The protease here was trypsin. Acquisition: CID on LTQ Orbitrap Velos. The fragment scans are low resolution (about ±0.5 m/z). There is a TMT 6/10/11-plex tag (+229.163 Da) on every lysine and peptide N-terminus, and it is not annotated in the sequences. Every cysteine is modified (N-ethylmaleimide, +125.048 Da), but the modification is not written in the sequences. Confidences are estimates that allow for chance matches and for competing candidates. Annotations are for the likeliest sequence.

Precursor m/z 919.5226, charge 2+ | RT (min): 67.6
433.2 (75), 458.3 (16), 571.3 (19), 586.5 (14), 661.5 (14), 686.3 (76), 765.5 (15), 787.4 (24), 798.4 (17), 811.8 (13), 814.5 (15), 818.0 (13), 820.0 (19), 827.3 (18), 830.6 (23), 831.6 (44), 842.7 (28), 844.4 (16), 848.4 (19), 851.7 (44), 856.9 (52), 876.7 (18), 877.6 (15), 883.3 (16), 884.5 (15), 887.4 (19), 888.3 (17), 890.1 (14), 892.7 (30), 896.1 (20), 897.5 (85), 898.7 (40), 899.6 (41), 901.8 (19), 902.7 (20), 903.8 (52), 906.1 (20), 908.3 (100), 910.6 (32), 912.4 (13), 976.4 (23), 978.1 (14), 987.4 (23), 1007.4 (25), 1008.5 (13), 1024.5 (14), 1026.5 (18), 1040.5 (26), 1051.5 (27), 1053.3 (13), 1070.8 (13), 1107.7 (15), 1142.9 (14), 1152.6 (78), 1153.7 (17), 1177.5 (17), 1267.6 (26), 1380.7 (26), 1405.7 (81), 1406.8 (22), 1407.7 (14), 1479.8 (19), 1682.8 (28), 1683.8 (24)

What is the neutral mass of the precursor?
Computed: 1837.031 Da. Method: (m/z − 1.00728) × 2.

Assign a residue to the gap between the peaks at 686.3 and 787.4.
Spacing 101.1 -> threonine (T), residue mass 101.0.

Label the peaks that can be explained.
433.2 → y2
458.3 → b2
571.3 → b3
686.3 → b4
787.4 → b5
814.5 → y6-NH3
831.6 → y6
844.4 → b6
910.6 → precursor-H2O^2
1007.4 → b7
1008.5 → b7 M+1
1051.5 → y8
1152.6 → y9
1153.7 → y9 M+1
1177.5 → b9
1267.6 → y10
1380.7 → y11
1405.7 → b11
1406.8 → b11 M+1
1479.8 → y12

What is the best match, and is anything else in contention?
EVIDTGYGILDGK [0.99]

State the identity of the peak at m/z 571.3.
You are looking at b3 at m/z 571.3, which corresponds to the first 3 residues (EVI), charge 1+.

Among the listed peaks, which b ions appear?
b2, b3, b4, b5, b6, b7, b9 and b11.

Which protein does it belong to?
Protein canopy homolog 3 (Cnpy3, Q9DAU1), residues 71 to 83.